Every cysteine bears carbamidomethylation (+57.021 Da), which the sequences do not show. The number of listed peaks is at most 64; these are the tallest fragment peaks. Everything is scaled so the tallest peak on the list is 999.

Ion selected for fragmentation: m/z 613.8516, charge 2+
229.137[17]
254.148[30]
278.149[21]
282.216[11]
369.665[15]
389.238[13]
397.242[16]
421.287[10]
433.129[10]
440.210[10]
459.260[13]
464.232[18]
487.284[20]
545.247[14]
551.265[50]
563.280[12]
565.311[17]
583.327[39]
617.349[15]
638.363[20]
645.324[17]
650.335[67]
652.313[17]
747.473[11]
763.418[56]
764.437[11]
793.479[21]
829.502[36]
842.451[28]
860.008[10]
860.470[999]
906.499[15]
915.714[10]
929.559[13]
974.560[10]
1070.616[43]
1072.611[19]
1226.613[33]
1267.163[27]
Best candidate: GVPLPLVSWMK (0.99)
Calculated mass: 1225.6893 Da
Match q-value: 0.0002
Measured neutral mass: 1225.689 Da
Fragment assignments: 278.15 is y2; 464.23 is y3; 551.27 is y4; 650.34 is y5; 763.42 is y6; 860.47 is y7; 487.28 is y8++; 1070.62 is y9; 254.15 is b3; 842.45 is y7-H2O; 397.24 is int(PLVS); 583.33 is int(PLVSW)

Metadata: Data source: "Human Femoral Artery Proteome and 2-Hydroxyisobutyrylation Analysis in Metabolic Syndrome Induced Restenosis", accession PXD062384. Species sampled: Homo sapiens. The digest was prepared with trypsin. Instrument = timsTOF Pro. These are deconvoluted peaks, so an ion of higher charge, the precursor included, can appear at its 1+ m/z.